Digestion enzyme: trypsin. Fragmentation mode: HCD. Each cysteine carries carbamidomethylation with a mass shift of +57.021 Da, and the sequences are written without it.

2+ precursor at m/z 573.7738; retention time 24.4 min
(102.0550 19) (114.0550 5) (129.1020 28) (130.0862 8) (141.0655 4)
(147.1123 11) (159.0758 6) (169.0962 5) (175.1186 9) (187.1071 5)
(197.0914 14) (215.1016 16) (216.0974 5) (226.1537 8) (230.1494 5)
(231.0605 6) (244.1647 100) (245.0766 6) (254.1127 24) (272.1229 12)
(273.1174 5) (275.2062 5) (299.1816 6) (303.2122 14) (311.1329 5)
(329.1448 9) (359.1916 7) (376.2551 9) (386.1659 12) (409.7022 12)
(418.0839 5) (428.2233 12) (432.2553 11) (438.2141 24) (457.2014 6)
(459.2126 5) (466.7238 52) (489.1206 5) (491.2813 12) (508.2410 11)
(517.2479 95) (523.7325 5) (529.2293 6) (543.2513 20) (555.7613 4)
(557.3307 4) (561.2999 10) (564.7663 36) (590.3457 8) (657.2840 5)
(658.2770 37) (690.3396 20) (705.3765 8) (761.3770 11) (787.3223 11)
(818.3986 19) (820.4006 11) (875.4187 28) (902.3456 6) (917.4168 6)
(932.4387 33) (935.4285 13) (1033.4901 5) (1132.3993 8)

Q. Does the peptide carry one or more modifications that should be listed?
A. Yes, it has acetylation on the N-terminus.

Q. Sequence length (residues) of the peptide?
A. It has 11 residues.

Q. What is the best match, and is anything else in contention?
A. [Acetyl]-ATGGGAEEERK [high, 99%]

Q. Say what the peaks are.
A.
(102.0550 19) [imm E] (114.0550 5) [b1] (129.1020 28) [y1-H2O] (130.0862 8) [y1-NH3] (141.0655 4) [TG-H2O internal]
(147.1123 11) [y1] (159.0758 6) [TG internal] (169.0962 5) [unassigned] (175.1186 9) [unassigned] (187.1071 5) [a2]
(197.0914 14) [b2-H2O] (215.1016 16) [b2] (216.0974 5) [TGG internal] (226.1537 8) [unassigned] (230.1494 5) [unassigned]
(231.0605 6) [unassigned] (244.1647 100) [unassigned] (245.0766 6) [unassigned] (254.1127 24) [b3-H2O] (272.1229 12) [b3]
(273.1174 5) [TGGG internal] (275.2062 5) [unassigned] (299.1816 6) [unassigned] (303.2122 14) [y2] (311.1329 5) [b4-H2O]
(329.1448 9) [b4] (359.1916 7) [unassigned] (376.2551 9) [unassigned] (386.1659 12) [b5] (409.7022 12) [y7 2+]
(418.0839 5) [unassigned] (428.2233 12) [unassigned] (432.2553 11) [y3] (438.2141 24) [y8 2+] (457.2014 6) [b6]
(459.2126 5) [unassigned] (466.7238 52) [y9 2+] (489.1206 5) [unassigned] (491.2813 12) [unassigned] (508.2410 11) [y10-H2O 2+]
(517.2479 95) [y10 2+] (523.7325 5) [unassigned] (529.2293 6) [unassigned] (543.2513 20) [unassigned] (555.7613 4) [unassigned]
(557.3307 4) [unassigned] (561.2999 10) [y4] (564.7663 36) [parent-H2O 2+] (590.3457 8) [unassigned] (657.2840 5) [unassigned]
(658.2770 37) [unassigned] (690.3396 20) [y5] (705.3765 8) [unassigned] (761.3770 11) [y6] (787.3223 11) [unassigned]
(818.3986 19) [y7] (820.4006 11) [unassigned] (875.4187 28) [y8] (902.3456 6) [unassigned] (917.4168 6) [unassigned]
(932.4387 33) [y9] (935.4285 13) [unassigned] (1033.4901 5) [y10] (1132.3993 8) [unassigned]